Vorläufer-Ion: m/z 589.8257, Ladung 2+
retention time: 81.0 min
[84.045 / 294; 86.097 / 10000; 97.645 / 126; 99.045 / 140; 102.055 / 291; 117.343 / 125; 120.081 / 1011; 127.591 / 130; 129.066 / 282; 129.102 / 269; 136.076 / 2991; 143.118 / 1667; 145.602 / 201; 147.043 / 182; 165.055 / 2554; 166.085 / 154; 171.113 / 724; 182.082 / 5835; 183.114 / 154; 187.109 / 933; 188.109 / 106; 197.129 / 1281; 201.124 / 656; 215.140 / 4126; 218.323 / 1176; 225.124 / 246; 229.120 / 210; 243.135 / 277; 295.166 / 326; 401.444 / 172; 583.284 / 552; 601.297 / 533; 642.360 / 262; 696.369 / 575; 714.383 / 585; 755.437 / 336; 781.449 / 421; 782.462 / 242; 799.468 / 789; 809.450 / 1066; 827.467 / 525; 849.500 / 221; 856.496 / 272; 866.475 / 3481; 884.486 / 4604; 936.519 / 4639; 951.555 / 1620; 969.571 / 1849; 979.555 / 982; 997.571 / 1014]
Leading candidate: EISDRLIGIY [99%]
Mods: none | Explained intensity: 80% | Bond coverage: 6 of 9 | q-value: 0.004 | Protein: Structural maintenance of chromosomes protein 4 (SMC4, Q9NTJ3) | Observed mass: 1177.637 Da | Stretches of unproven order: E1-I2, S3-R5
Annotation:
86.097  imm L/I
182.082  y1
936.519  y8
884.486  b8
215.140  a2
866.475  b8-18
136.076  imm Y
969.571  a9
143.118  int IG-28
809.450  b7-18
997.571  b9
979.555  b9-18
799.468  a7
171.113  int IG
201.124  int IS
714.383  b6
696.369  b6-18
583.284  b5-18
601.297  b5
827.467  b7
295.166  y2
84.045  imm E-18
102.055  a1
243.135  b2
856.496  a8
225.124  b2-18
183.114  int IS-18

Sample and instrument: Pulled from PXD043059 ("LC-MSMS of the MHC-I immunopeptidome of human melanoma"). Sample organism: Homo sapiens. Conditions of this sample: extract: MHC class I immunoprecipitated peptides. No protease was added before measurement. Measurements were performed with orbitrap as the instrument.